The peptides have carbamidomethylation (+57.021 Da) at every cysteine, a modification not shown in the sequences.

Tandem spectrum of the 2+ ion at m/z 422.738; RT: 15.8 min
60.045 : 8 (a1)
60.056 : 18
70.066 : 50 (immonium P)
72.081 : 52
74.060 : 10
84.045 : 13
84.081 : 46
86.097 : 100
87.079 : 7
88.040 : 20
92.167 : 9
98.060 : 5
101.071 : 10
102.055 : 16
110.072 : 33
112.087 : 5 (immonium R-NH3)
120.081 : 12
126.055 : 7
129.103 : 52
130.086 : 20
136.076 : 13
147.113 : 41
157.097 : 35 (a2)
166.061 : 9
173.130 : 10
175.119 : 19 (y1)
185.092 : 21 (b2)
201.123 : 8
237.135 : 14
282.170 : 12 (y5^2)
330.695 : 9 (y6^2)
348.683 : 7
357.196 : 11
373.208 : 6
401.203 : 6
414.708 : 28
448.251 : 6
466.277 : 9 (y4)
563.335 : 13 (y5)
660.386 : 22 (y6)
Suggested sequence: SPPPPPPR
Confidence in the match: 98%
Competing matches: none found
PTMs: none
Molecular formula: C39H61N11O10
Calculated monoisotopic mass: 843.4603 Da
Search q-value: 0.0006
Measured neutral mass: 843.461 Da

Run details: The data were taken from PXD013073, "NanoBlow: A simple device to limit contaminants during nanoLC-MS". Species of origin: Mus musculus. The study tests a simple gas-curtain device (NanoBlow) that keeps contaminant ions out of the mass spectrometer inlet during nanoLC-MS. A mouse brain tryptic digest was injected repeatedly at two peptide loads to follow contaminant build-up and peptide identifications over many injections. Recorded for this sample: material: brain tryptic digest; dose: 100 ng peptide injected. enzyme=trypsin. The peptide ions were fragmented by HCD; the mass spectrometer was Q Exactive.